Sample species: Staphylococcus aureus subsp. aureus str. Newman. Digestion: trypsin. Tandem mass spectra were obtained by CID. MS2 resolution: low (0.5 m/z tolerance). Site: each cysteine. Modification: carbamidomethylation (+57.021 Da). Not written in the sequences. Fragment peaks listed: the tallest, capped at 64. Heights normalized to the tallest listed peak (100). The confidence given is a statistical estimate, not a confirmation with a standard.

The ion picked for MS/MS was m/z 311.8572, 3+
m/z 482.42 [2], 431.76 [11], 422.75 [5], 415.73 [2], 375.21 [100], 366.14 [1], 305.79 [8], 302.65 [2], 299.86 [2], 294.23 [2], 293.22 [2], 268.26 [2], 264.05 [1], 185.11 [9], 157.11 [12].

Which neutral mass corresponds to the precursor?
Computed: 932.550 Da. Method: (m/z − 1.00728) × 3.

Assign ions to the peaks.
y2 at 268.26, y6(2+) at 375.21, y7(2+) at 431.76, b2 at 185.11, y7-H2O(2+) at 422.75, a2 at 157.11

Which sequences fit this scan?
1. ALSK(+8)EEIK(+8) (confidence 0.95)

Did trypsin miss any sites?
No missed cleavages.

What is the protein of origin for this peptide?
DUF2188 domain-containing protein (NWMN_2406, A0A0H3KIU5), residues 78 to 85.

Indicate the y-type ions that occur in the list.
y2, y6 and y7.

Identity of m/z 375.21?
For m/z 375.21, the assignment is y6(2+): the last 6 residues (SKEEIK), charge 2+.